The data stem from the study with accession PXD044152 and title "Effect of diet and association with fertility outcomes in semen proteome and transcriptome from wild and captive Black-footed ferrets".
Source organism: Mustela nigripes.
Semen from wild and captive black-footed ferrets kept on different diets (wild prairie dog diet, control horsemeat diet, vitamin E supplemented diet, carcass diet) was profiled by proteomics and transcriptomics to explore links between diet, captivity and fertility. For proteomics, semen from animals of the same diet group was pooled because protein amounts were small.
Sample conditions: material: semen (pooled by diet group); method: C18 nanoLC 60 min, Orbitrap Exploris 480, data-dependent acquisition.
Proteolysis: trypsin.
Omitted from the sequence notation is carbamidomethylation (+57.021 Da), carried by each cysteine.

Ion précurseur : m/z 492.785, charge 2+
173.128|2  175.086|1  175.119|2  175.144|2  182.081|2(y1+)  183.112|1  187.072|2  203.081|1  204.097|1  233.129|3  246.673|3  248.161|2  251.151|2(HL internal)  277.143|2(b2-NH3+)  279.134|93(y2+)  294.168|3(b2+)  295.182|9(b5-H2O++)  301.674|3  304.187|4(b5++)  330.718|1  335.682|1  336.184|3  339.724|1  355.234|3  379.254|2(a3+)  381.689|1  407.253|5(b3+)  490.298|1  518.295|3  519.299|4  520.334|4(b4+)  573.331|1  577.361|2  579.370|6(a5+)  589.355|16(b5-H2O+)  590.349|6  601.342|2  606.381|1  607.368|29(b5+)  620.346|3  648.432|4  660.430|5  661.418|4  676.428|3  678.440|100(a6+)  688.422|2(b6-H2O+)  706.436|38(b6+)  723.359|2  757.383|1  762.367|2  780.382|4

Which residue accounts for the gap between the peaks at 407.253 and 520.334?
Delta = 113.081; match: leucine or isoleucine (L/I) (residue mass 113.084).

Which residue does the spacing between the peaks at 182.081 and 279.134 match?
Between the peaks lies a gap of 97.053, matching proline (P), for which the residue mass is 97.053.

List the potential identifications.
RHLISVPY
Probability correct: 99%